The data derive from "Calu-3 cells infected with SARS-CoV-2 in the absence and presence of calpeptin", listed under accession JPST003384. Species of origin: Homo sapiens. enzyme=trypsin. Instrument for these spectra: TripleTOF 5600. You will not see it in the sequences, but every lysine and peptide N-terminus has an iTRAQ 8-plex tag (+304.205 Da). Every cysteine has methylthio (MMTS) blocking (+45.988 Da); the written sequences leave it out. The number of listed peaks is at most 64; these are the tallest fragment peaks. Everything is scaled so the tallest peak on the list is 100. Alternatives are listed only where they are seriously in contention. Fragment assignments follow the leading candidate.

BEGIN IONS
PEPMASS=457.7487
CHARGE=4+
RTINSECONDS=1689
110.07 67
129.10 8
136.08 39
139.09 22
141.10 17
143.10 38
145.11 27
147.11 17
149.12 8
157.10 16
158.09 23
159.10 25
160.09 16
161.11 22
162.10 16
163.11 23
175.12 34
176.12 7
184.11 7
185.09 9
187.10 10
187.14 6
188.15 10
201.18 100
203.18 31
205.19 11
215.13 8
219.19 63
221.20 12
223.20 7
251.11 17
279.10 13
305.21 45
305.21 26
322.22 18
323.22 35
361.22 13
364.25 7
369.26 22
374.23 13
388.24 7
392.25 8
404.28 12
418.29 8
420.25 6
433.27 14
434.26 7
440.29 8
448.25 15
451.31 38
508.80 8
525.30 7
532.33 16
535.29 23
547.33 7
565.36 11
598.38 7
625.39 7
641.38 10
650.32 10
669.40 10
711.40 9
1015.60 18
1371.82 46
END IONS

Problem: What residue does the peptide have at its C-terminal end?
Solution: R (arginine).

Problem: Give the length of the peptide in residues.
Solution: The peptide is 10 residues long.

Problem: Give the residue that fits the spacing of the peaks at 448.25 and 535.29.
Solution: The observed gap, 87.04, agrees with the residue mass of serine (S), 87.03.

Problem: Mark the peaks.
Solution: 136.08 immonium Y; 158.09 y1-NH3; 175.12 y1; 305.21 cleaved tag; 361.22 y3; 369.26 b1²⁺; 448.25 y4; 535.29 y5; 1015.60 b3

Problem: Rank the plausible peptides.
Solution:
* KYDYDSSSVR (prob. 99%)